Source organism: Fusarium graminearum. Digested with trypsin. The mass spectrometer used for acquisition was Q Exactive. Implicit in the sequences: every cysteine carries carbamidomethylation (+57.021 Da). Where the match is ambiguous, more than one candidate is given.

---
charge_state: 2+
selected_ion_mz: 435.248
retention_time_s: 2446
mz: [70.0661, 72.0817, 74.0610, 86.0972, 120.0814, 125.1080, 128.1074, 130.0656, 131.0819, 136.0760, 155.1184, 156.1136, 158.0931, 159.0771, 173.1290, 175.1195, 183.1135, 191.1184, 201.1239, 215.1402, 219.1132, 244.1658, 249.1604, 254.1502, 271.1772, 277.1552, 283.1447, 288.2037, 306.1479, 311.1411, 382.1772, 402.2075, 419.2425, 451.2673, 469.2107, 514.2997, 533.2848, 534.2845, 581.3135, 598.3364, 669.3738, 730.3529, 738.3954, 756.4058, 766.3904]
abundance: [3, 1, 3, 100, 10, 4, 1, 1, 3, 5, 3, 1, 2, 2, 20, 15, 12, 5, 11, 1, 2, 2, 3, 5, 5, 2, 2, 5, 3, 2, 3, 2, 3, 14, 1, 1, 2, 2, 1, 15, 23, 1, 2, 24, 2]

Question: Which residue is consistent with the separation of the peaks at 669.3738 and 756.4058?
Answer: Here the gap is 87.0320, a match for serine (S) with its residue mass of 87.0320.

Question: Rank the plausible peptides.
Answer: LSAFYIR
Match confidence: firm

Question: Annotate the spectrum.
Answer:
86.0972 L/I immonium
120.0814 F immonium
131.0819 SA-CO internal
136.0760 Y immonium
158.0931 y1-NH3
159.0771 SA internal
173.1290 a2
175.1195 y1
183.1135 b2-H2O
191.1184 AF-CO internal
201.1239 b2
219.1132 AF internal
244.1658 a3
249.1604 YI-CO internal
254.1502 b3-H2O
271.1772 y2-NH3
277.1552 YI internal
283.1447 FY-CO internal
288.2037 y2
306.1479 SAF internal
311.1411 FY internal
382.1772 AFY internal
451.2673 y3
469.2107 SAFY internal
581.3135 y4-NH3
598.3364 y4
669.3738 y5
738.3954 y6-H2O
756.4058 y6